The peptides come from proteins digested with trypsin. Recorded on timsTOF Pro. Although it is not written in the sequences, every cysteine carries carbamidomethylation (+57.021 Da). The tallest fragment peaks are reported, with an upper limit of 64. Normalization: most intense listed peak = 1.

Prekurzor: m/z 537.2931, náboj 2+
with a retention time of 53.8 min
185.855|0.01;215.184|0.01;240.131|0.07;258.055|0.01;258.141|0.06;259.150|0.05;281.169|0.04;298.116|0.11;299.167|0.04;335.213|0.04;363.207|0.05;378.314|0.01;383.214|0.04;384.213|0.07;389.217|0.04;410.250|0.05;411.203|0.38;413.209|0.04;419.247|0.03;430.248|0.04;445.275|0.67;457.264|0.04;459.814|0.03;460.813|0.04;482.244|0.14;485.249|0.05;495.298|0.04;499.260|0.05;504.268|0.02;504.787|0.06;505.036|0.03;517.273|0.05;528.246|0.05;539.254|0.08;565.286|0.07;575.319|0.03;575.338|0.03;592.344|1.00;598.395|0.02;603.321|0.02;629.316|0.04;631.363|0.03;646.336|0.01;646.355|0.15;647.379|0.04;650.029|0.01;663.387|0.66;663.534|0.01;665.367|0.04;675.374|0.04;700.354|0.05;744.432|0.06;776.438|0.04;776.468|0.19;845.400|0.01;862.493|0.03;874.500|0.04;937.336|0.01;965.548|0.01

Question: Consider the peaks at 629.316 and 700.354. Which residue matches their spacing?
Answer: Delta = 71.038; match: alanine (A) (residue mass 71.037).

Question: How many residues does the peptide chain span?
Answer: Number of residues: 9.

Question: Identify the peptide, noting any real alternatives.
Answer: (pyro)-QWLAFAVQK, 0.99

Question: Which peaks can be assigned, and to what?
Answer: 445.275 is y4, 592.344 is y5, 663.387 is y6, 776.468 is y7, 298.116 is b2, 411.203 is b3, 482.244 is b4, 629.316 is b5, 700.354 is b6, 258.141 is y2-NH3, 575.319 is y5-NH3, 646.355 is y6-NH3, 383.214 is a3, 389.217 is int. AFAV

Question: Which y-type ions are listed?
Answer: y4, y5, y6 and y7.

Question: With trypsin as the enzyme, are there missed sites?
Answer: No site was missed.

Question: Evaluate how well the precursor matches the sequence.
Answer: Using the theoretical m/z of 537.2926, one obtains an error of +1.0 ppm.